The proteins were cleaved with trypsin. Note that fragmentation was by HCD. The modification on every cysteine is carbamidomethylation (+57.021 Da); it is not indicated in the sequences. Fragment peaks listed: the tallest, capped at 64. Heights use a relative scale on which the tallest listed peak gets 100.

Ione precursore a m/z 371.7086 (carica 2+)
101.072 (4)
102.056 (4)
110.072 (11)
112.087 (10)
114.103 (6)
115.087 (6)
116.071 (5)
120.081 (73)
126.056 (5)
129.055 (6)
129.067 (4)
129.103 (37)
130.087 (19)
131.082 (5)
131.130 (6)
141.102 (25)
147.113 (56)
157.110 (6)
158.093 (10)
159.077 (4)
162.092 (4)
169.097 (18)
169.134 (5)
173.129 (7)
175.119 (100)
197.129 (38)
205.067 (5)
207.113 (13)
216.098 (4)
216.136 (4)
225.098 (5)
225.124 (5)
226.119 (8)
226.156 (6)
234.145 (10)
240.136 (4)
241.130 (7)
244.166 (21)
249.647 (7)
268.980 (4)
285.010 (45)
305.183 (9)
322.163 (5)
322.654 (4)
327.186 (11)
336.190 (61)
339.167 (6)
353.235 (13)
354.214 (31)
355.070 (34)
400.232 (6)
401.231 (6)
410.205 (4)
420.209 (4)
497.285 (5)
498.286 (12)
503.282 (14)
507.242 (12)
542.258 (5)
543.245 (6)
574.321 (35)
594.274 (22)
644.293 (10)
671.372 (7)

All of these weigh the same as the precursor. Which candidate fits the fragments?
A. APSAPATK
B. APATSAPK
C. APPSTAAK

The answer is B, APATSAPK.

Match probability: 98%
Ion assignments: 129.103 -> y1-H2O, 130.087 -> y1-NH3, 141.102 -> a2, 147.113 -> y1, 169.097 -> b2, 226.156 -> y2-H2O, 240.136 -> b3, 244.166 -> y2, 327.186 -> y7-H2O^2+, 336.190 -> y7^2+, 410.205 -> b5-H2O, 503.282 -> y5, 574.321 -> y6, 671.372 -> y7